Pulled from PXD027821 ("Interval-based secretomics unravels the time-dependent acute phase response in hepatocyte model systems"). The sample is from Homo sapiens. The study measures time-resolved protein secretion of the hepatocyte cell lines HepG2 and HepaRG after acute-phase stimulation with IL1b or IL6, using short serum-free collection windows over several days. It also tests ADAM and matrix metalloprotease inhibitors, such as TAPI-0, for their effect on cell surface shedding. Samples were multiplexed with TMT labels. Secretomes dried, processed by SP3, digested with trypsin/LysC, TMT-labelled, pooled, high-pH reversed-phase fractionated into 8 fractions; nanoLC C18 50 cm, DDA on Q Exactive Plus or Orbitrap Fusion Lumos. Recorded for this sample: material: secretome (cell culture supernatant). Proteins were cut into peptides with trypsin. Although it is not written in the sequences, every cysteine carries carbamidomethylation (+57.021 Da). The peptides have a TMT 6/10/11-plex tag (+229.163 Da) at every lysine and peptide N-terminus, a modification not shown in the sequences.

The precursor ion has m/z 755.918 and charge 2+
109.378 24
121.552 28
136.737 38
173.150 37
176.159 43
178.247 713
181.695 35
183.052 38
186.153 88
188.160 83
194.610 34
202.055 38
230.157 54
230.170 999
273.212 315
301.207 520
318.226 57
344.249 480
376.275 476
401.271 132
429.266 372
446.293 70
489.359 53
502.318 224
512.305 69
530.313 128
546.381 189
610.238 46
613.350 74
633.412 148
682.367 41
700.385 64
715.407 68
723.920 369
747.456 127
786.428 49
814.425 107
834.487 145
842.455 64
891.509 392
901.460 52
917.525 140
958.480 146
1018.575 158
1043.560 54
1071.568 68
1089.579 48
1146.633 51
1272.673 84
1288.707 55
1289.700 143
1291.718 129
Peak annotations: 376.275: y1 +K, 489.359: y2 +I, 546.381: y3 +G, 633.412: y4 +S, 747.456: y5 +N, 834.487: y6 +S, 301.207: b1 +A, 429.266: b2 +Q, 530.313: b3 +T, 917.525: y7-CH4SO, 1018.575: y8-CH4SO, 1146.633: y9-CH4SO, 512.305: b3-H2O, 613.350: b4-CH4SO, 700.385: b5-CH4SO, 814.425: b6-CH4SO, 901.460: b7-CH4SO, 958.480: b8-CH4SO, 1071.568: b9-CH4SO, 273.212: a1, 401.271: a2, 502.318: a3, 723.920: p-CH4SO^2, 230.170: tag ion
Rank 1: AQTM[Oxidation]SNSGIK (0.99)
Mods: oxidation on M4
Formula: C57[13C]8H113N15[15N]2O21S
Explained intensity: 63%
Bond coverage: 9 of 9
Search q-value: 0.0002
Protein match: Aminoacyl tRNA synthase complex-interacting multifunctional protein 1 (AIMP1, Q12904)
Location: 303-312
Taxon: Homo sapiens
Neutral mass: 1509.821 Da
Order not fixed by the main ion series: none